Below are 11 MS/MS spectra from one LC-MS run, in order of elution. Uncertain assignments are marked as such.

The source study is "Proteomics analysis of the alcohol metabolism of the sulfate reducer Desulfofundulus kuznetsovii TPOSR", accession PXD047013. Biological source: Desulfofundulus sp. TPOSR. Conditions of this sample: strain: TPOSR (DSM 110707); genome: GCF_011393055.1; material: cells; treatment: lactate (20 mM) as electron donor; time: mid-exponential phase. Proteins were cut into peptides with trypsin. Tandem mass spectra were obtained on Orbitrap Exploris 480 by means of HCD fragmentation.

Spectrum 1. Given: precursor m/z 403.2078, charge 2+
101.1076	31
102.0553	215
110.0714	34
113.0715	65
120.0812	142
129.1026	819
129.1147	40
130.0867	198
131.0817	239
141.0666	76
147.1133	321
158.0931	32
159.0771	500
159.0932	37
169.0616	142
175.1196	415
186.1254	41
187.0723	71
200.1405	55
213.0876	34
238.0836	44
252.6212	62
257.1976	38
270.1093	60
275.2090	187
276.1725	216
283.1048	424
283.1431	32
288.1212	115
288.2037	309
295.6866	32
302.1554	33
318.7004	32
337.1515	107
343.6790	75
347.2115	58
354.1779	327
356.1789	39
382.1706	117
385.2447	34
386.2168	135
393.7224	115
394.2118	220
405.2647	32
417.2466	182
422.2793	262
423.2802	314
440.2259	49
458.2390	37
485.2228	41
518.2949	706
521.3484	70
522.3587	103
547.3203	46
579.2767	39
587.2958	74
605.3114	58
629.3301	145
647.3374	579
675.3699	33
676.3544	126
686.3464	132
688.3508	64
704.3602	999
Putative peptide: TGETEIR - 0.99
Explained intensity: 48%
Cleavages seen: 6 of 6
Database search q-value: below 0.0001
Measured neutral mass: 804.401 Da
Residues the ladder does not order: none
What each peak is: 102.0553 is E immonium | 129.1147 is R immonium | 131.0817 is a2 | 141.0666 is b2-H2O | 158.0931 is y1-NH3 | 159.0771 is b2 | 169.0616 is internal GE-H2O | 175.1196 is y1 | 187.0723 is internal GE | 270.1093 is b3-H2O | 288.1212 is b3 | 288.2037 is y2 | 343.6790 is y6-H2O 2+ | 417.2466 is y3 | 518.2949 is y4 | 629.3301 is y5-H2O | 647.3374 is y5 | 686.3464 is y6-H2O | 704.3602 is y6

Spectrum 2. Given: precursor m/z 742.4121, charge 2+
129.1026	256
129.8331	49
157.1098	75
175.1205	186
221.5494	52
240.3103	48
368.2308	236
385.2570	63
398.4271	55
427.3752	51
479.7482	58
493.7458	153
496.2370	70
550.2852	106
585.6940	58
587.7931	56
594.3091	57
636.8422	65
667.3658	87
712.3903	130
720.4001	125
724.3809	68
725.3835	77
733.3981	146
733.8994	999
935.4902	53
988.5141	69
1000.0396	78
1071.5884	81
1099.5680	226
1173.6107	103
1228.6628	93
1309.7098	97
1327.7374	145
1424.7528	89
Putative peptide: RVYGGQSTHLPLR - 0.90
Explained intensity: 58%
Cleavages seen: 5 of 12
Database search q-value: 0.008
Measured neutral mass: 1482.810 Da
Residues the ladder does not order: Y3-H9, P11-L12
What each peak is: 157.1098 is y1-H2O | 175.1205 is y1 | 368.2308 is y3-NH3 | 385.2570 is y3 | 493.7458 is b9 2+ | 550.2852 is b10 2+ | 733.3981 is p-H2O 2+ | 733.8994 is p-NH3 2+ | 1099.5680 is b10 | 1228.6628 is y11 | 1309.7098 is b12 | 1327.7374 is y12

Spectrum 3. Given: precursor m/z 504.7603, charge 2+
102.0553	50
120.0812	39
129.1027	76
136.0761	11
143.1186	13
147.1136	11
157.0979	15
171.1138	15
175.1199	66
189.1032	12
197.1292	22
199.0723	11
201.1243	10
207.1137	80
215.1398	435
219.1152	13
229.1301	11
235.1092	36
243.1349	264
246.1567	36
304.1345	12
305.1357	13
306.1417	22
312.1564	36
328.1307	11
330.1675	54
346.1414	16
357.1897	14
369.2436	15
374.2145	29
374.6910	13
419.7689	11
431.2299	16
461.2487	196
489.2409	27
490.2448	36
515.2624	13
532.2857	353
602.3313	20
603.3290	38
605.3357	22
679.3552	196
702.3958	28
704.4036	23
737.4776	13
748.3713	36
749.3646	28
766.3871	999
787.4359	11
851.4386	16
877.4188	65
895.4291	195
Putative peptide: LESFASQAR - 0.99
Explained intensity: 86%
Cleavages seen: 8 of 8
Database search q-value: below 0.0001
Measured neutral mass: 1007.506 Da
Residues the ladder does not order: none
What each peak is: 102.0553 is E immonium | 120.0812 is F immonium | 175.1199 is y1 | 207.1137 is internal SF-CO | 215.1398 is a2 | 219.1152 is internal FA | 229.1301 is y2-NH3 | 235.1092 is internal SF | 243.1349 is b2 | 246.1567 is y2 | 312.1564 is b3-H2O | 330.1675 is b3 | 357.1897 is y3-NH3 | 374.2145 is y3 | 374.6910 is y7-H2O 2+ | 461.2487 is y4 | 515.2624 is y5-NH3 | 532.2857 is y5 | 679.3552 is y6 | 748.3713 is y7-H2O | 749.3646 is y7-NH3 | 766.3871 is y7 | 877.4188 is y8-H2O | 895.4291 is y8

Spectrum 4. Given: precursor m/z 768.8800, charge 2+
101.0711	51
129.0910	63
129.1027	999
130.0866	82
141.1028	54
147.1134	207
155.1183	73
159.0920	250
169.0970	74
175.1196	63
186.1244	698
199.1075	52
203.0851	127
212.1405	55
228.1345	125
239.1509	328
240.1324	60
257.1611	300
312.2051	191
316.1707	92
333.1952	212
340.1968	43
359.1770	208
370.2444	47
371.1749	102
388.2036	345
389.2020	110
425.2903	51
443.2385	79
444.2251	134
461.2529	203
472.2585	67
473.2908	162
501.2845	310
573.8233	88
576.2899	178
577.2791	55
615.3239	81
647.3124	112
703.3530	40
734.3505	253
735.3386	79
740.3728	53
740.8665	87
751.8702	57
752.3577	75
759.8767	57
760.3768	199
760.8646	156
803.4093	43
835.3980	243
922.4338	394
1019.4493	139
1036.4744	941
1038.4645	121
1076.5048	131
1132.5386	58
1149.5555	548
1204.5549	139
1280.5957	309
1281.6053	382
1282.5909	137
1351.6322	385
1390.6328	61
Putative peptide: GKAMINSTSADQWK - 0.99
Explained intensity: 83%
Cleavages seen: 12 of 13
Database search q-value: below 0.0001
Measured neutral mass: 1535.745 Da
Residues the ladder does not order: A10-D11
What each peak is: 101.0711 is Q immonium | 129.1027 is y1-H2O | 130.0866 is y1-NH3 | 147.1134 is y1 | 159.0920 is W immonium | 169.0970 is b2-NH3 | 186.1244 is b2 | 203.0851 is internal AM | 228.1345 is internal IN | 239.1509 is b3-H2O | 240.1324 is b3-NH3 | 257.1611 is b3 | 316.1707 is y2-NH3 | 333.1952 is y2 | 359.1770 is internal MIN | 371.1749 is b4-NH3 | 388.2036 is b4 | 443.2385 is y3-H2O | 444.2251 is y3-NH3 | 461.2529 is y3 | 473.2908 is a5 | 501.2845 is b5 | 615.3239 is b6 | 647.3124 is y5 | 734.3505 is y6 | 740.3728 is y13 2+ | 759.8767 is p-H2O 2+ | 760.3768 is p-NH3 2+ | 803.4093 is b8 | 835.3980 is y7 | 922.4338 is y8 | 1019.4493 is y9-NH3 | 1036.4744 is y9 | 1076.5048 is b11 | 1132.5386 is y10-NH3 | 1149.5555 is y10 | 1204.5549 is b12 | 1280.5957 is y11 | 1281.6053 is y11 M+1 | 1351.6322 is y12 | 1390.6328 is b13

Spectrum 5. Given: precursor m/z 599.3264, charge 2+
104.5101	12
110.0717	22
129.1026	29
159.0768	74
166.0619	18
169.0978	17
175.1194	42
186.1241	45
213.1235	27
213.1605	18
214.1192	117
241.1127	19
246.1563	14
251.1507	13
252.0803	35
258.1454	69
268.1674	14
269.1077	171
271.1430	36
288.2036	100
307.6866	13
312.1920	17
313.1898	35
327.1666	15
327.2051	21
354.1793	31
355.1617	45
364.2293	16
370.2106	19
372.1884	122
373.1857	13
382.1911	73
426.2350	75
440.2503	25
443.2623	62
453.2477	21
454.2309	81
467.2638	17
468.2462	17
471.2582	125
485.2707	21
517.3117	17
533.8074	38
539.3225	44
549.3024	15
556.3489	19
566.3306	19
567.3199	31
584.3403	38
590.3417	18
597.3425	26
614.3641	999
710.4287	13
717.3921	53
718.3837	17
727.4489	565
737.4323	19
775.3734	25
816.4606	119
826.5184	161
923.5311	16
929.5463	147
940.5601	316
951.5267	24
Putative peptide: MHIVNVTDLR - 0.99
Explained intensity: 17%
Cleavages seen: 6 of 9
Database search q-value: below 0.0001
Measured neutral mass: 1196.638 Da
Residues the ladder does not order: N5-D8
What each peak is: 110.0717 is H immonium | 175.1194 is y1 | 241.1127 is a2 | 269.1077 is b2 | 288.2036 is y2 | 382.1911 is b3 | 533.8074 is y9 2+ | 717.3921 is y6 | 816.4606 is y7 | 929.5463 is y8
Probably mixed in: TGVNVLPATVAR [z=2] - 159.0768 is b2 | 246.1563 is y2 | 258.1454 is b3 | 372.1884 is b4 | 471.2582 is b5 | 517.3117 is y5 | 584.3403 is b6 | 614.3641 is y6 | 727.4489 is y7 | 826.5184 is y8 | 940.5601 is y9

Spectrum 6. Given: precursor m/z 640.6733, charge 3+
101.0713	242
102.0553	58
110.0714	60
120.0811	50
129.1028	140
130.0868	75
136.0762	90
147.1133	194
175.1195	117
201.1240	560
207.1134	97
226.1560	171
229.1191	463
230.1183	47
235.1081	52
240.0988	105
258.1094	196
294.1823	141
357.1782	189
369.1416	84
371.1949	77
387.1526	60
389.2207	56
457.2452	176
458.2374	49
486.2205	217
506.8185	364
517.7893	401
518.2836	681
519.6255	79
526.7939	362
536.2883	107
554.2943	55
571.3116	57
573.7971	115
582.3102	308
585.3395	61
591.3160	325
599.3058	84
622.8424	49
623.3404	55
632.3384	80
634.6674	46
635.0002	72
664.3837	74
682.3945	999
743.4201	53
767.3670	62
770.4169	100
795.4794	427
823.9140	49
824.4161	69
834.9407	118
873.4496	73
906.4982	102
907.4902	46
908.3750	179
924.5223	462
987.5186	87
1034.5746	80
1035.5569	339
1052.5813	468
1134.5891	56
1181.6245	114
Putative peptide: AYESGERDAGRLVELVR - 0.90
Explained intensity: 15%
Cleavages seen: 6 of 16
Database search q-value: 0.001
Measured neutral mass: 1918.998 Da
Residues the ladder does not order: A1-Y2, S4-D8, A9-E14
What each peak is: 102.0553 is E immonium | 136.0762 is Y immonium | 175.1195 is y1 | 207.1134 is a2 | 235.1081 is b2 | 506.8185 is y9 2+ | 519.6255 is y14 3+ | 634.6674 is p-H2O 3+ | 635.0002 is p-NH3 3+ | 767.3670 is b14 2+ | 770.4169 is y14-NH3 2+ | 823.9140 is b15 2+ | 824.4161 is b15 2+ M+1 | 834.9407 is y15-NH3 2+ | 873.4496 is b16 2+ | 908.3750 is b8

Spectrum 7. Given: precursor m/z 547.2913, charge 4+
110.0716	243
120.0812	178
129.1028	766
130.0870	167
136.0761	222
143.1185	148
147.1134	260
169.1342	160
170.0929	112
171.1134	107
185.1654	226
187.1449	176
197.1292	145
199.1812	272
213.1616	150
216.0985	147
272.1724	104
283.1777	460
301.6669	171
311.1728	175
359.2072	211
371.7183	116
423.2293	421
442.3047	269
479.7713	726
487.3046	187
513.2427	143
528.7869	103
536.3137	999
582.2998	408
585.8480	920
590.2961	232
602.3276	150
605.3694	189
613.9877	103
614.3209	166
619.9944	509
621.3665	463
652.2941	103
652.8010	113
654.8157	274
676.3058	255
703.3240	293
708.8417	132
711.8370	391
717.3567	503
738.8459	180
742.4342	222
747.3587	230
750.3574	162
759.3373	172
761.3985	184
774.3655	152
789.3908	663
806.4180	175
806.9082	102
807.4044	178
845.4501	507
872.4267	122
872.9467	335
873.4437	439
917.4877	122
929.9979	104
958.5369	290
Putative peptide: GGTILGTTNRDNPFHYPVVK - 0.90
Explained intensity: 27%
Cleavages seen: 7 of 19
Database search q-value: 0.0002
Measured neutral mass: 2185.136 Da
Residues the ladder does not order: G1-T3, G6-F14, P17-V19
What each peak is: 110.0716 is H immonium | 120.0812 is F immonium | 129.1028 is y1-H2O | 130.0870 is y1-NH3 | 136.0761 is Y immonium | 147.1134 is y1 | 216.0985 is b3 | 311.1728 is b4-H2O | 371.7183 is y6 2+ | 442.3047 is y4 | 582.2998 is y15 3+ | 605.3694 is y5 | 619.9944 is y16 3+ | 742.4342 is y6 | 872.9467 is y15 2+ | 873.4437 is y15 2+ M+1
Probably mixed in: RPDGSYIKFDENAAVIIKDDKSPR [z=5] - 272.1724 is y2 | 359.2072 is y3 | 487.3046 is y4 | 513.2427 is b5 | 602.3276 is y5 | 676.3058 is b6 | 717.3567 is y6 | 789.3908 is b7 | 845.4501 is y7 | 917.4877 is b8 | 958.5369 is y8

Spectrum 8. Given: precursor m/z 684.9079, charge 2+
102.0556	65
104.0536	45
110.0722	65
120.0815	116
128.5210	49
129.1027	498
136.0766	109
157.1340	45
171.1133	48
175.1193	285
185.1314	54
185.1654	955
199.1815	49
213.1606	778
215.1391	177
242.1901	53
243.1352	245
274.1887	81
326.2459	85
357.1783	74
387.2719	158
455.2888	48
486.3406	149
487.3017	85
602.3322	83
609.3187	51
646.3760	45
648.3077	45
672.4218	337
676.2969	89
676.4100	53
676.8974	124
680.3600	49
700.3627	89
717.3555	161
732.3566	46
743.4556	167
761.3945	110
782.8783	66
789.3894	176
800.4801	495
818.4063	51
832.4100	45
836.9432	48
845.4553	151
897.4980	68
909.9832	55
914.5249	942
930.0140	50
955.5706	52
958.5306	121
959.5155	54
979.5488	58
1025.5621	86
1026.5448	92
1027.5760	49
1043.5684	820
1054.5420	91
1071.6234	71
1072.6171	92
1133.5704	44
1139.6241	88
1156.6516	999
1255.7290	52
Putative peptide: LVLENGAWVLVR - 0.99
Explained intensity: 68%
Cleavages seen: 11 of 11
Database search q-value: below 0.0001
Measured neutral mass: 1367.801 Da
Residues the ladder does not order: none
What each peak is: 102.0556 is E immonium | 175.1193 is y1 | 185.1654 is a2 | 213.1606 is b2 | 215.1391 is internal LE-CO | 243.1352 is internal LE | 274.1887 is y2 | 326.2459 is b3 | 357.1783 is internal LEN | 387.2719 is y3 | 455.2888 is b4 | 486.3406 is y4 | 672.4218 is y5 | 680.3600 is b7-NH3 | 743.4556 is y6 | 800.4801 is y7 | 897.4980 is y8-NH3 | 914.5249 is y8 | 1025.5621 is y9-H2O | 1026.5448 is y9-NH3 | 1043.5684 is y9 | 1139.6241 is y10-NH3 | 1156.6516 is y10 | 1255.7290 is y11
Probably mixed in: RPDGSYIKFDENAAVIIKDDKSPR [z=4] - 487.3017 is y4 | 602.3322 is y5 | 717.3555 is y6 | 789.3894 is b7 | 845.4553 is y7 | 958.5306 is y8 | 1071.6234 is y9

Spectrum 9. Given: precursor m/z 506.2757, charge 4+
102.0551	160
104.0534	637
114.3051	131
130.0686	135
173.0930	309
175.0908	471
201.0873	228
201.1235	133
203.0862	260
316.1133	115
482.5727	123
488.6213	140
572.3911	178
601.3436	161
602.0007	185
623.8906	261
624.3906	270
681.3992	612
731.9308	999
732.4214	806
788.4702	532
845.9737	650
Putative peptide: MAEDLTDYLRELGIKVR - 0.90
Explained intensity: 76%
Cleavages seen: 7 of 16
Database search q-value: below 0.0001
Measured neutral mass: 2021.074 Da
Residues the ladder does not order: M1-A2, Y8-L12, G13-R17
What each peak is: 102.0551 is E immonium | 104.0534 is M immonium | 173.0930 is internal AE-CO | 175.0908 is a2 | 201.0873 is internal AE | 203.0862 is b2 | 316.1133 is internal AED | 572.3911 is y5 | 623.8906 is y10 2+ | 624.3906 is y10 2+ M+1 | 681.3992 is y11 2+ | 731.9308 is y12 2+ | 788.4702 is y13 2+ | 845.9737 is y14 2+

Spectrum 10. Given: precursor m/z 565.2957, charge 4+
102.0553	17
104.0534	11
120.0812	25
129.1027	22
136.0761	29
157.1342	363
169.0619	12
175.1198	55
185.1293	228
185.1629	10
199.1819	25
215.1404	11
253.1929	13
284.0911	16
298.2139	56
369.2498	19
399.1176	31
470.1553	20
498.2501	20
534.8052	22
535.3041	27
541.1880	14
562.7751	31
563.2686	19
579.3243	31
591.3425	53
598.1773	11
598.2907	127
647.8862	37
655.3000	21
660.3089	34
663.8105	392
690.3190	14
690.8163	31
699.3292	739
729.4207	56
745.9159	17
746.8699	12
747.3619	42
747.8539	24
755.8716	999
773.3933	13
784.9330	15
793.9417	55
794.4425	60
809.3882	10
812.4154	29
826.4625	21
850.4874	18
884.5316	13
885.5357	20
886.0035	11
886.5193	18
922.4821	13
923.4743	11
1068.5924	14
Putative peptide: EGDDAALEYLINKYKNFVR - 0.90
Explained intensity: 15%
Cleavages seen: 10 of 18
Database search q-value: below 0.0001
Measured neutral mass: 2257.154 Da
Residues the ladder does not order: E1-A5, N12-K13, Y14-K15, N16-V18
What each peak is: 102.0553 is a1 | 120.0812 is F immonium | 136.0761 is Y immonium | 169.0619 is b2-H2O | 175.1198 is y1 | 284.0911 is b3-H2O | 399.1176 is b4-H2O | 470.1553 is b5-H2O | 534.8052 is y8 2+ | 535.3041 is y4 | 541.1880 is b6-H2O | 591.3425 is y9 2+ | 647.8862 is y10 2+ | 729.4207 is y11 2+ | 784.9330 is y12-H2O 2+ | 793.9417 is y12 2+ | 794.4425 is y12 2+ M+1 | 826.4625 is y6 | 850.4874 is y13 2+ | 886.0035 is y14 2+ | 1068.5924 is y8

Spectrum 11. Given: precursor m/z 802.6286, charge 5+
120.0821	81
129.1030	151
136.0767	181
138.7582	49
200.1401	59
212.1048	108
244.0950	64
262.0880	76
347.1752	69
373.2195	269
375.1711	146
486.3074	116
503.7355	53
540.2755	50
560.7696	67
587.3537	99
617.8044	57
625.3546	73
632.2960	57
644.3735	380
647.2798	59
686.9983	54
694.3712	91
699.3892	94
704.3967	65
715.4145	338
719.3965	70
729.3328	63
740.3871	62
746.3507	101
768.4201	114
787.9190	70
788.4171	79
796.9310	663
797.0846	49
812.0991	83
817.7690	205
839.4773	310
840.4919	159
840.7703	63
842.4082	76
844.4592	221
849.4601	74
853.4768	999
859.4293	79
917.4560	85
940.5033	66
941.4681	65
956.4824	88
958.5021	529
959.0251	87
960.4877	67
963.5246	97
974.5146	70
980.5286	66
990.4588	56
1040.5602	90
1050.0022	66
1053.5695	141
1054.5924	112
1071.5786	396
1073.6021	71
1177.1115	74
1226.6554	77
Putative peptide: KFADILKNHPVTGQGLPNYGTNVLM[Oxidation]NVINEAGTLPTR - 0.60
Measured neutral mass: 4008.107 Da
What each peak is: 120.0821 is F immonium | 136.0767 is Y immonium | 373.2195 is y3 | 375.1711 is internal PNY | 486.3074 is y4 | 587.3537 is y5 | 644.3735 is y6 | 647.2798 is internal PNYGTN | 715.4145 is y7 | 844.4592 is y8 | 940.5033 is y9-H2O | 941.4681 is y9-NH3 | 958.5021 is y9 | 1053.5695 is y10-H2O | 1071.5786 is y10